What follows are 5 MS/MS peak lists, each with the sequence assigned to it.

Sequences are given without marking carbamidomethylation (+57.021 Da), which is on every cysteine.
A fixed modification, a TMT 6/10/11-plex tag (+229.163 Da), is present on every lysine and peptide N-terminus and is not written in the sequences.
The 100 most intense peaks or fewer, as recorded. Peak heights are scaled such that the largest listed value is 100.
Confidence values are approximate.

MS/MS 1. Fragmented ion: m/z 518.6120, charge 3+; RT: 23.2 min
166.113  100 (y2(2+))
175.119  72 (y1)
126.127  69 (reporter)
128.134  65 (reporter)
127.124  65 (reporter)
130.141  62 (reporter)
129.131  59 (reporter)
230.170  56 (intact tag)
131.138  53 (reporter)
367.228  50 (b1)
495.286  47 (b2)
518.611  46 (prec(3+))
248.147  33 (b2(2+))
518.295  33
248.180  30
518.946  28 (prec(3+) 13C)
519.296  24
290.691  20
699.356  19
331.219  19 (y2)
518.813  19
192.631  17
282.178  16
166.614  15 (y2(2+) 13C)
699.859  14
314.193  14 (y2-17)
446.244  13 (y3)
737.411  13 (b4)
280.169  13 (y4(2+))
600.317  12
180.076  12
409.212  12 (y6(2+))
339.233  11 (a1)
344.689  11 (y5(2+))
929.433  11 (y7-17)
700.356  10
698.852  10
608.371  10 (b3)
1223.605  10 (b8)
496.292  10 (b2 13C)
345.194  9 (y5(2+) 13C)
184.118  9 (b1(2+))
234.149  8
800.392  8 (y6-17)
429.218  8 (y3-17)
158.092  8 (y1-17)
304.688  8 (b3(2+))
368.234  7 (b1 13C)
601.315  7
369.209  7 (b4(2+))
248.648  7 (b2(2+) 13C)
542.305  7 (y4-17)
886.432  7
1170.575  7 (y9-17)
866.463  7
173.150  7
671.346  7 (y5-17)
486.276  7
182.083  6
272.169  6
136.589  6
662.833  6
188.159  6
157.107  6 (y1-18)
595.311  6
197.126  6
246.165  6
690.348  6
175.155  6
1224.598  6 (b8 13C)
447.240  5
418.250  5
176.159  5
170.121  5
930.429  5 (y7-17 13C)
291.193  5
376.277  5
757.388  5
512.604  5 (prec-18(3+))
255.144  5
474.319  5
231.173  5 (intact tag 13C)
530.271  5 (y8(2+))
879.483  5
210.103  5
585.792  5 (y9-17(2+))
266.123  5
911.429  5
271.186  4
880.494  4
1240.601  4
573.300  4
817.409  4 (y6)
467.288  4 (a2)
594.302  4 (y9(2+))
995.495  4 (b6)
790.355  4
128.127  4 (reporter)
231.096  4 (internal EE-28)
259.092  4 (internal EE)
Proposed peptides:
1. HQIEEELDRR (confident, 99%)
Mass error: -1.2 ppm

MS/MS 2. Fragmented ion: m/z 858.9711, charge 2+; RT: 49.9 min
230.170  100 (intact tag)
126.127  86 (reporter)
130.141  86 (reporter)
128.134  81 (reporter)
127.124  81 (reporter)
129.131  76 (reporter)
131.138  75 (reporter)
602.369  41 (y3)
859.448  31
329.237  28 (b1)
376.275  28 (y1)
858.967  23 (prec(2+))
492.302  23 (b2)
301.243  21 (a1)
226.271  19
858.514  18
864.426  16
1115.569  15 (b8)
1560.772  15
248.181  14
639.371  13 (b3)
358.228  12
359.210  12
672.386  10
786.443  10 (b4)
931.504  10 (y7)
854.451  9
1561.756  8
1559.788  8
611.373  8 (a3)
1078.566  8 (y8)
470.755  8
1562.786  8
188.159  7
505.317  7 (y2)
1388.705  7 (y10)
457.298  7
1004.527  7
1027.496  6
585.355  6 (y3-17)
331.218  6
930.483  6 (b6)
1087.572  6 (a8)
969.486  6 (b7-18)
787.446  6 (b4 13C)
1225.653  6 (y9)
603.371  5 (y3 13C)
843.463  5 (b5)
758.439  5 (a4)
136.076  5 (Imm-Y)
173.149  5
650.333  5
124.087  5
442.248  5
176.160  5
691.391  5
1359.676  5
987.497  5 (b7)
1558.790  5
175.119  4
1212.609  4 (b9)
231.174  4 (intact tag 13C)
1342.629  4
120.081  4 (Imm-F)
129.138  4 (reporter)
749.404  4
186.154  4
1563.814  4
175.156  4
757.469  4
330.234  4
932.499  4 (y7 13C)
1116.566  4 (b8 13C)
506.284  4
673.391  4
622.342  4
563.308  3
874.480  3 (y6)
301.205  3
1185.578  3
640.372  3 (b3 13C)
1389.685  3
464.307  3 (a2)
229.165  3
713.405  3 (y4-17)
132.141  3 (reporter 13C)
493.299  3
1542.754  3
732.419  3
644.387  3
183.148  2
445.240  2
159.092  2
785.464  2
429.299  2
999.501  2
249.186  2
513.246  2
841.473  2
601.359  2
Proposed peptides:
1. VYFFGSGQPEK (confident, 99%)
Mass error: -0.7 ppm

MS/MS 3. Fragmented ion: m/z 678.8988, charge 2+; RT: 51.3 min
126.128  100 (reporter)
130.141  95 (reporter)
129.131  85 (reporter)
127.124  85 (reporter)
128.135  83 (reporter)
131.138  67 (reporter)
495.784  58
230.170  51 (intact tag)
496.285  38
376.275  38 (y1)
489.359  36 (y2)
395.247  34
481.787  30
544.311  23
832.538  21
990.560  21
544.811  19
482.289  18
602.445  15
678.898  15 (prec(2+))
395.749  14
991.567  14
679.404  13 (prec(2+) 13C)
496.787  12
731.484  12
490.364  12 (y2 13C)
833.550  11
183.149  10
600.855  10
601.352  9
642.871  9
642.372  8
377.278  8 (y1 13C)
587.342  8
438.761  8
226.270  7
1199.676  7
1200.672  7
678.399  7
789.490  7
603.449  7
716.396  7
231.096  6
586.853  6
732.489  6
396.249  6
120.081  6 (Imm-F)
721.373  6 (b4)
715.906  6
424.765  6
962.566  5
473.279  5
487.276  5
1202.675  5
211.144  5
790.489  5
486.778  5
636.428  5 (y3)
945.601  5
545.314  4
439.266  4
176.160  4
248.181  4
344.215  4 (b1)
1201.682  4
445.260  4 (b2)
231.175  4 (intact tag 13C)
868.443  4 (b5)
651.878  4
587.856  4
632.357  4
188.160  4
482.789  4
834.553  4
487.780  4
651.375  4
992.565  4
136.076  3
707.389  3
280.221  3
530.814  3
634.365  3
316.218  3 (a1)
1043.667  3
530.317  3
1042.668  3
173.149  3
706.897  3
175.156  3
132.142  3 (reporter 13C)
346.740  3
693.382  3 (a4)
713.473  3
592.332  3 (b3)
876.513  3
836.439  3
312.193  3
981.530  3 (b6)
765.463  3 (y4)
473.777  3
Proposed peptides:
1. NTFEFLK (confident, 99%)
Mass error: -1.8 ppm

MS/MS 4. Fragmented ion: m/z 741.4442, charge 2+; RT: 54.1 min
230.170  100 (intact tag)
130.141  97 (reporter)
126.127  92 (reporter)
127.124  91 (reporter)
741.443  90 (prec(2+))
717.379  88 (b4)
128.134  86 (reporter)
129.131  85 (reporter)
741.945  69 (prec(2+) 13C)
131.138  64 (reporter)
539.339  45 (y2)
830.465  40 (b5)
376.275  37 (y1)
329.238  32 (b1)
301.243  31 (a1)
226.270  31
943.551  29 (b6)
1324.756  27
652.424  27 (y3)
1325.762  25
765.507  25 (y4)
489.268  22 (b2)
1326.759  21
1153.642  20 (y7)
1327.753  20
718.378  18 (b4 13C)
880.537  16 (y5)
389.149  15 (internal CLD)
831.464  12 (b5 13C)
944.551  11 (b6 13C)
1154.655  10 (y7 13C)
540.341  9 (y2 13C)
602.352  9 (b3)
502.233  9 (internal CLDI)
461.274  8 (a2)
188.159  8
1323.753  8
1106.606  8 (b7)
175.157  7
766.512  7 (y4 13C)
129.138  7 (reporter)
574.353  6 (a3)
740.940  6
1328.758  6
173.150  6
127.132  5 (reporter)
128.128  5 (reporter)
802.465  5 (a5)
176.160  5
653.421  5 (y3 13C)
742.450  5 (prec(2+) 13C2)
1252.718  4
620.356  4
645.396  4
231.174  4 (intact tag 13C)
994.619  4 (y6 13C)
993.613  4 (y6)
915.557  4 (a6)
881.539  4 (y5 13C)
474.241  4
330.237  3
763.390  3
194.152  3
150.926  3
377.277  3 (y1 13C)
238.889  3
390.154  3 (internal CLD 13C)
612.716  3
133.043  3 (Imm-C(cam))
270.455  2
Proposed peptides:
1. VCLDIIYK (confident, 99%)
Mass error: +0.6 ppm

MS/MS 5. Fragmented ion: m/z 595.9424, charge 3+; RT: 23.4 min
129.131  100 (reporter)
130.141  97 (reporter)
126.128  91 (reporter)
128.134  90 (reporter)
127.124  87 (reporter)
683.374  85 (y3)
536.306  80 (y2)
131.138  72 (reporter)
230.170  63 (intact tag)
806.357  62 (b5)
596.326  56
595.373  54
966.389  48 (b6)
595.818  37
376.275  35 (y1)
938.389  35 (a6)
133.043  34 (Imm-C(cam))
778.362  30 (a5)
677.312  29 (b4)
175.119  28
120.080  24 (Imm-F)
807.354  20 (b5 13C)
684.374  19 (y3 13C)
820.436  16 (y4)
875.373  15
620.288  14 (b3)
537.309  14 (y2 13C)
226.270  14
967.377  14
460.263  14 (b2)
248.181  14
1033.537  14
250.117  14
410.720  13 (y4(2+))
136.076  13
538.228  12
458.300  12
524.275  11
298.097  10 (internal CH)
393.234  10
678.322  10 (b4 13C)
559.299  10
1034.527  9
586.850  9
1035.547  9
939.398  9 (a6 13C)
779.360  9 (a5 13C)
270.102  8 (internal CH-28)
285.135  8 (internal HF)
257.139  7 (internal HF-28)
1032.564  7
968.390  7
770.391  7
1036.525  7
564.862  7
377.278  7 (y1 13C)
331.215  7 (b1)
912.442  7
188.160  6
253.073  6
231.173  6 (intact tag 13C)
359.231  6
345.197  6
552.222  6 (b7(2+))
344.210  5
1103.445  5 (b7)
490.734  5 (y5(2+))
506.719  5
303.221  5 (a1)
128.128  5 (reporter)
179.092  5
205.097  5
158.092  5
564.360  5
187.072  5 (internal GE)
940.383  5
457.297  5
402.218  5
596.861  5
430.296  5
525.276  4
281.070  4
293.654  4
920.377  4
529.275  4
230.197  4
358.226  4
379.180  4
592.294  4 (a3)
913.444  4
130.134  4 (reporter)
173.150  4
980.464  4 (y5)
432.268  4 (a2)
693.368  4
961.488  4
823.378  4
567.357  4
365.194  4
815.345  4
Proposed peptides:
1. TECGECHFCK (confident, 99%)
Mass error: +0.2 ppm

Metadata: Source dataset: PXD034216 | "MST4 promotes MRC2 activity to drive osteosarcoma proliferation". The biological source of the sample is Homo sapiens. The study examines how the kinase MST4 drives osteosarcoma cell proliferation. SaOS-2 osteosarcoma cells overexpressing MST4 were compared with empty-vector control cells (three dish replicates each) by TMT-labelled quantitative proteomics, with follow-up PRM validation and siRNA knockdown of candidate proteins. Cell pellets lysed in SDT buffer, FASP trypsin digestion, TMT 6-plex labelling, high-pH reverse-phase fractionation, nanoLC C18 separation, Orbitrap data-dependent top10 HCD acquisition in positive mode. The sample: strain: SaOS-2; material: osteosarcoma cells; tmt mix: MST4 overexpression and empty vector control, three replicates each. Protease for the digest: trypsin. The instrument was Orbitrap Fusion, and the fragmentation method was HCD.